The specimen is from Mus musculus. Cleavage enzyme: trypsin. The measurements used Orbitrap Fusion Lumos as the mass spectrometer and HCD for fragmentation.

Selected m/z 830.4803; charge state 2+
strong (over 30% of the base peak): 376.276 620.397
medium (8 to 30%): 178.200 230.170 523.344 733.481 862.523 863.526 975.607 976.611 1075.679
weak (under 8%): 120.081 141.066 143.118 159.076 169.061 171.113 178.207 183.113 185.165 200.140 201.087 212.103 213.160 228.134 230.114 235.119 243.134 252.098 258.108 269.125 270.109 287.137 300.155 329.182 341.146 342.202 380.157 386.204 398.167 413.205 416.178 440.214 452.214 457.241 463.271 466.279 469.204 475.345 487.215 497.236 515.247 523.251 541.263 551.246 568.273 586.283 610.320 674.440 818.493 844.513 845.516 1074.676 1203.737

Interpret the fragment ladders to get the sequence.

Converting the precursor at m/z 830.4803 (2+) to neutral mass gives 1658.946 Da.

Start at 19.018 (water plus a proton) and follow the y series from the C-terminus:
y1 376.276: +357.258 = K(+229.16)
y2 523.344: +147.068 = F
y3 620.397: +97.053 = P
y4 733.481: +113.084 = L/I
y5 862.523: +129.042 = E
y6 975.607: +113.084 = L/I
y7 1074.676: +99.069 = V
Gap from the last y ion to MH+: 585.28 = a stretch that the mass alone does not identify

In the b series, reading runs from the N-terminus and begins at a proton (1.007):
b2 171.113: +170.106 = a gap (could be A + V, or G + L/I, in either order)
b3 300.155: +129.042 = E
b? 586.283: +286.128 = a stretch that the mass alone does not identify

From these steps alone: <gap 170.106>E<gap 286.128>VLELPFK(tmt). L = Leu or Ile.

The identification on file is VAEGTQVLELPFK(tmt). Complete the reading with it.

170.106 Da is VA, whose residues add up to 170.106.
286.128 Da is GTQ, whose residues add up to 286.128.
The peptide's calculated mass is 1658.945 Da.

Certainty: 99%
Peak assignments: 376.28 (y1) | 523.34 (y2) | 620.40 (y3) | 733.48 (y4) | 862.52 (y5) | 975.61 (y6) | 1074.68 (y7) | 171.11 (b2) | 300.16 (b3) | 586.28 (b6) | 844.51 (y5-18) | 440.21 (b5-18) | 568.27 (b6-18) | 143.12 (a2) | 141.07 (GT-18 internal) | 159.08 (GT internal) | 185.17 (VL-28 internal) | 200.14 (QV-28 internal) | 201.09 (AE internal) | 212.10 (TQ-18 internal) | 213.16 (VL internal) | 228.13 (QV internal) | 230.11 (TQ internal) | 243.13 (LE internal) | 258.11 (AEG internal) | 269.13 (GTQ-18 internal) | 287.14 (GTQ internal) | 329.18 (TQV internal) | 342.20 (VLE internal) | 386.20 (GTQV internal) | 416.18 (EGTQ internal) | 120.08 (Imm-F) | 230.17 (cleaved tag) | 863.53 (y5 iso1)